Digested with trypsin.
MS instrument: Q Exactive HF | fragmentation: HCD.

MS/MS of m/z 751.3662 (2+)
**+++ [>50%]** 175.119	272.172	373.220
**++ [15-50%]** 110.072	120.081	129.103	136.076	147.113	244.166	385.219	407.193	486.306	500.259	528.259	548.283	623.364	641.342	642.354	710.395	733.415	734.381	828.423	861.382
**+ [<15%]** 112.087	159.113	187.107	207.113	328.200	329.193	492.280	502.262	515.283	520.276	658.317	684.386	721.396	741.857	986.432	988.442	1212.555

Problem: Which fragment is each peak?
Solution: 272.172 [y2]; 373.220 [y3]; 175.119 [y1]; 710.395 [y6]; 110.072 [imm(H)]; 623.364 [y5]; 486.306 [y4]; 641.342 [b6]; 528.259 [b5]; 120.081 [imm(F)]; 861.382 [y7]; 159.113 [a2]; 112.087 [imm(R-NH3)]; 658.317 [y11++]; 187.107 [b2]; 1212.555 [b11-H2O]

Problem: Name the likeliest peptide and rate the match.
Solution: SVFGHIC(+47.98)SHLTPR - high

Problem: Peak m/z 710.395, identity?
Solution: The annotation at m/z 710.395 is y6, which stands for the last 6 residues (SHLTPR), charge 1+.

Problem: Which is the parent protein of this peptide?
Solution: Myb-binding protein 1A (MYBBP1A, Q9BQG0), residues 672 to 684.